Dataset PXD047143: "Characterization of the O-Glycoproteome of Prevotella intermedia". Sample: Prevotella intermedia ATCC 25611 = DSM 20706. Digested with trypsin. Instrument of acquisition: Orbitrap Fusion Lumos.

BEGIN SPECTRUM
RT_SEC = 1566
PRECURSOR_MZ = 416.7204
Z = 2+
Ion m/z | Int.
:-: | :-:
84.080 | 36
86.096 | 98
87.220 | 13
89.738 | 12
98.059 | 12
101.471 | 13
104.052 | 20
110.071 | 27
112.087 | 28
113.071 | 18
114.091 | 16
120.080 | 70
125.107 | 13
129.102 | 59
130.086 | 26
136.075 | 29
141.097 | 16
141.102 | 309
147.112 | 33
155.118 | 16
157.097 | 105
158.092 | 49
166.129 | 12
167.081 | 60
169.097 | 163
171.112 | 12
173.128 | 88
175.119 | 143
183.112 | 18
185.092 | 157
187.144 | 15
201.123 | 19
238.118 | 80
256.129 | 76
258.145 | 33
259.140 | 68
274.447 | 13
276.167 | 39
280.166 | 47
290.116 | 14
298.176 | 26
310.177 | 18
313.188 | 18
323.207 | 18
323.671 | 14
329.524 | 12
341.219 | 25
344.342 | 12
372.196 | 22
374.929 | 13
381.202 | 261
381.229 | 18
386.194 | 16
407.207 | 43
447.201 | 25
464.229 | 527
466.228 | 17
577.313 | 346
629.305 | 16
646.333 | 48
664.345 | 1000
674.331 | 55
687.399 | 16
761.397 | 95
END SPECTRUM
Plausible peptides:
* APSLGMTR: confident
PTMs: none | Chemical formula: C34H61N11O11S | Calculated mass: 831.4273 Da | Matched intensity: 85% | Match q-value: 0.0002 | Observed mass: 831.426 Da | Order not fixed by the main ion series: none
Explained peaks: 175.119 is y1+, 276.167 is y2+, 407.207 is y3+, 464.229 is y4+, 577.313 is y5+, 664.345 is y6+, 761.397 is y7+, 381.202 is y7++, 169.097 is b2+, 256.129 is b3+, 158.092 is y1-NH3+, 259.140 is y2-NH3+, 447.201 is y4-NH3+, 646.333 is y6-H2O+, 323.671 is y6-H2O++, 372.196 is y7-H2O++, 238.118 is b3-H2O+, 141.102 is a2+, 157.097 is int(PS-CO), 167.081 is int(PS-H2O), 171.112 is int(LG), 173.128 is int(SL-CO), 183.112 is int(SL-H2O), 185.092 is int(PS), 201.123 is int(SL), 258.145 is int(SLG), 280.166 is int(PSL-H2O), 290.116 is int(GMT), 298.176 is int(PSL), 86.096 is imm(L/I), 104.052 is imm(M), 112.087 is imm(R-NH3)